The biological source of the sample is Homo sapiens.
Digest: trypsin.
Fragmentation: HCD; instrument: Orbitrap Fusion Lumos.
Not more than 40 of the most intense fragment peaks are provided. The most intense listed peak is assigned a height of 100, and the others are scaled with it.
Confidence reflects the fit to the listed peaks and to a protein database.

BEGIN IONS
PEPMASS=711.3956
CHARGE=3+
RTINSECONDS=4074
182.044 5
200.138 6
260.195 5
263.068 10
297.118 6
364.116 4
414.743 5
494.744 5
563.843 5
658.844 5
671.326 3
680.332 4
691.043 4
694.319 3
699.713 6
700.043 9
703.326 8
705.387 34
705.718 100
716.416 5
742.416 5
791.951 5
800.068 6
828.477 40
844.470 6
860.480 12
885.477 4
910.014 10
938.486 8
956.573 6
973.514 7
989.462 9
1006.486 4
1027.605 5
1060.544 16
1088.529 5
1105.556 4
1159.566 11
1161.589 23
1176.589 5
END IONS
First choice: [Carbamidomethyl]-QQVHVELDVAKPDLTAALK
Probability correct: 40%
Close rivals: none close
Identified fragments: {"int(AK)": 200.14, "y2": 260.20, "b2-NH3": 297.12, "y8²⁺": 414.74, "b8-H2O²⁺": 494.74, "y11²⁺": 563.84, "parent-H2O³⁺": 705.39, "parent-NH3³⁺": 705.72, "y14²⁺": 742.42, "y15²⁺": 791.95, "y8": 828.48, "y16²⁺": 860.48, "y17²⁺": 910.01, "y9": 956.57, "b8-NH3": 989.46, "b8": 1006.49, "y10": 1027.61, "b9-NH3": 1088.53, "b9": 1105.56, "b10-NH3": 1159.57, "b10": 1176.59}